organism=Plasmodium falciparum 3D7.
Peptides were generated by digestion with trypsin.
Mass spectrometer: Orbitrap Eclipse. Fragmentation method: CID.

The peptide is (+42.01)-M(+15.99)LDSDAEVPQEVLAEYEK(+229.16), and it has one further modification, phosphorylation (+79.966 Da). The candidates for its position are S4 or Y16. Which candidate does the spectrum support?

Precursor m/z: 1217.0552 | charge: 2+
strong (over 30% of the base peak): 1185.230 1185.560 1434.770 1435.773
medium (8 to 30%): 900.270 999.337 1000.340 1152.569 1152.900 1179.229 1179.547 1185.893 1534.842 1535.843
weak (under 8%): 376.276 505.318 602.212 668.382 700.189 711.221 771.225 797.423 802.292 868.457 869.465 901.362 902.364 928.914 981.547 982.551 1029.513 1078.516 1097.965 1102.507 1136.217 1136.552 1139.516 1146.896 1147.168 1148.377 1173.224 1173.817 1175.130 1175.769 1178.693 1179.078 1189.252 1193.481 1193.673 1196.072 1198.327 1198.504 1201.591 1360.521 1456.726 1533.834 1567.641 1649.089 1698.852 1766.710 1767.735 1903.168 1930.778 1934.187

The modification is on S4: (+42.01)-M(+15.99)LDS(+79.97)DAEVPQEVLAEYEK(+229.16). The evidence from b7 at 900.270, b8 at 999.337 and y10 at 1434.770 fits S4 and not Y16.

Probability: 99%
Annotation:
376.276: y1
505.318: y2
668.382: y3
797.423: y4
868.457: y5
981.547: y6
1434.770: y10
1533.834: y11
700.189: b5
771.225: b6
900.270: b7
999.337: b8
602.212: b5-H3PO4
802.292: b7-H3PO4
901.362: b8-H3PO4
902.364: b8-H3PO4 13C